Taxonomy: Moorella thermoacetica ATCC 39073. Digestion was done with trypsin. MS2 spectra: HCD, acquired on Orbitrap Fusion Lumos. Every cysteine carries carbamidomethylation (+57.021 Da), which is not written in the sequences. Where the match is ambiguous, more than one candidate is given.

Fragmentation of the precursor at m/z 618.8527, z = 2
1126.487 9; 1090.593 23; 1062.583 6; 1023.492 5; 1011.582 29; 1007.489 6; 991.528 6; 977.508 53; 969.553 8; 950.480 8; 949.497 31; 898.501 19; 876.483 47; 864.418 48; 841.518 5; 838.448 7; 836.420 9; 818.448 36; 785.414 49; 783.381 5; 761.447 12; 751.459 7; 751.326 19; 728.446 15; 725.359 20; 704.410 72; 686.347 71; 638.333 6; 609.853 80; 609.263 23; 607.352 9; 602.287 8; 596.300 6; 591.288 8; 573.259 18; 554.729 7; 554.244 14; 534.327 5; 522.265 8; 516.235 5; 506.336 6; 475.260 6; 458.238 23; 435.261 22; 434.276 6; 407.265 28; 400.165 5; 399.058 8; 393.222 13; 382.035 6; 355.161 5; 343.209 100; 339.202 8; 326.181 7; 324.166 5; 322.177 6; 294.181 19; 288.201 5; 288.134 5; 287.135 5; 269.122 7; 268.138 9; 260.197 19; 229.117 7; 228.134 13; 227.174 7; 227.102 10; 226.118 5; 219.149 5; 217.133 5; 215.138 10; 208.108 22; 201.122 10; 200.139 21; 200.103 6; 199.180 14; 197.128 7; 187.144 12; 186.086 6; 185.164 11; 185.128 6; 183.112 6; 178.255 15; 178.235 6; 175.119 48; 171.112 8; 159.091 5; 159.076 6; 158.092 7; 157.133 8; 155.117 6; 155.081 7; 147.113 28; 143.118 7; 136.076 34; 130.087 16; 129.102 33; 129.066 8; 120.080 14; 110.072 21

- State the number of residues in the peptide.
  Number of residues: 11.

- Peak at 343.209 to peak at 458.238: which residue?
  The observed gap, 115.029, agrees with the residue mass of aspartate (D), 115.027.

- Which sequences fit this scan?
  QPLLVLDDPAR (near certain)

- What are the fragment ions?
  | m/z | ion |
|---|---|
| 175.119 | y1 |
| 343.209 | y3 |
| 458.238 | y4 |
| 573.259 | y5 |
| 287.135 | y5(2+) |
| 686.347 | y6 |
| 785.414 | y7 |
| 898.501 | y8 |
| 1011.582 | y9 |
| 226.118 | b2 |
| 339.202 | b3 |
| 1062.583 | b10 |
| 158.092 | y1-17 |
| 326.181 | y3-17 |
| 208.108 | b2-18 |
| 322.177 | b3-17 |
| 434.276 | b4-18 |
| 435.261 | b4-17 |
| 534.327 | b5-17 |
| 761.447 | b7-18 |
| 876.483 | b8-18 |
| 609.853 | p-18(2+) |
Likely co-fragmented peptide: GAGTMNPATFLR [z=2] - b2 129.066, b3 186.086, y2 288.201, y5 607.352, y6 704.410, y7 818.448, y8 949.497